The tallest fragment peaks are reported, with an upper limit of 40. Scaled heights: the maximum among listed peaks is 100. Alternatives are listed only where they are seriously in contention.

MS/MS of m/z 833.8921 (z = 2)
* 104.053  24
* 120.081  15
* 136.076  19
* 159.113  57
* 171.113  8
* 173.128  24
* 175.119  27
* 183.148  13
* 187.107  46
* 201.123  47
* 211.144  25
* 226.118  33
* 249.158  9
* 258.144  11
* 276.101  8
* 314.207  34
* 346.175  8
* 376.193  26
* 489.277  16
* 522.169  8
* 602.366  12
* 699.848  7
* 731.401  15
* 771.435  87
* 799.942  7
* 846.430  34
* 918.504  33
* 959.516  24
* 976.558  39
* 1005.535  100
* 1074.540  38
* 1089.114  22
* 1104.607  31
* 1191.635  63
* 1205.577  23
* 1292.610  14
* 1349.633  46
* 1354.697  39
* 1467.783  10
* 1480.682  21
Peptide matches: {"SVMGSMDLDELLSNR": "99%"}
Chemical formula: C67H115N19O26S2
Calculated mass: 1665.7702 Da
Precursor error: -0.3 ppm
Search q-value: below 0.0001
Assigned peaks: 175.119: y1+ | 376.193: y3+ | 489.277: y4+ | 602.366: y5+ | 731.401: y6+ | 846.430: y7+ | 959.516: y8+ | 1074.540: y9+ | 1205.577: y10+ | 1292.610: y11+ | 1349.633: y12+ | 1480.682: y13+ | 187.107: b2+ | 159.113: a2+ | 276.101: int MGS | 104.053: imm. M
Probably mixed in: SILYSVSFPEGLTVR, charge 2, m/z 834.46; its peaks: 201.123: b2+ | 314.207: b3+ | 771.435: y7+ | 918.504: y8+ | 1005.535: y9+ | 1104.607: y10+ | 1191.635: y11+ | 1354.697: y12+ | 1467.783: y13+

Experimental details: Digestion enzyme: trypsin. These are HCD spectra acquired on Orbitrap Exploris 480.